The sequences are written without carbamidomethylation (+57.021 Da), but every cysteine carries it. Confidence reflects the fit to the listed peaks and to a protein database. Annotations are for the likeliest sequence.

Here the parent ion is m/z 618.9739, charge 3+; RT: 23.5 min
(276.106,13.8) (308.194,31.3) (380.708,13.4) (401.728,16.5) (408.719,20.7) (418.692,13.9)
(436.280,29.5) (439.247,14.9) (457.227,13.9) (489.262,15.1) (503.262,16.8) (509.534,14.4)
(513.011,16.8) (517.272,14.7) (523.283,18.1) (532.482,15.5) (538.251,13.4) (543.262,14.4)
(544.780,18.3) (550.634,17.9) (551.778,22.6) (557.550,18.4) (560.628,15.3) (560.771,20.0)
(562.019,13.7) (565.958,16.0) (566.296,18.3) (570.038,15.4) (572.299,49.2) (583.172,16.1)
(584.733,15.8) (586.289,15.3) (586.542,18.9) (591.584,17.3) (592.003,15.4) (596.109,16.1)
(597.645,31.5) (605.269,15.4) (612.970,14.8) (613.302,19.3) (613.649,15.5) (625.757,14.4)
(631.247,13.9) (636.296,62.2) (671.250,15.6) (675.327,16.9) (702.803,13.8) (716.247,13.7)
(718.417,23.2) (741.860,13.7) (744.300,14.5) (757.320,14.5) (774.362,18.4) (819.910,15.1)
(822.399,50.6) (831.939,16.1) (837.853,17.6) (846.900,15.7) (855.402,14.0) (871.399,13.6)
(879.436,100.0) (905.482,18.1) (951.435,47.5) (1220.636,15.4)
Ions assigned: 489.26 [y4], 636.30 [y5 +M(ox)], 822.40 [y7 +SV], 951.44 [y8 +E], 774.36 [y14++], 879.44 [y16++ +PI], 308.19 [b3 +PPI], 718.42 [b7], 572.30 [y5-CH4SO], 551.78 [b11-H2O++], 597.65 [precursor-CH4SO+++], 612.97 [precursor-H2O+++], 613.30 [precursor-NH3+++]
Shortlist: {"PPIKPNAGEESVM(ox)NLDK": "fairly confident"}
Precursor error: -10.5 ppm
Share of listed intensity explained: 37%
Cleavage: one end was not made by the enzyme

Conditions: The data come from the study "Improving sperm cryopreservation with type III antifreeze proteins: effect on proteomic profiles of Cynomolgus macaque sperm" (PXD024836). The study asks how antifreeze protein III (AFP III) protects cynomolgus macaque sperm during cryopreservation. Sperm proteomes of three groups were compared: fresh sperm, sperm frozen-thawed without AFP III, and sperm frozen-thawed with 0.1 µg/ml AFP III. Conditions of this sample: organism: Macaca fascicularis; material: sperm. Digestion protease: trypsin. The instrument was timsTOF Pro.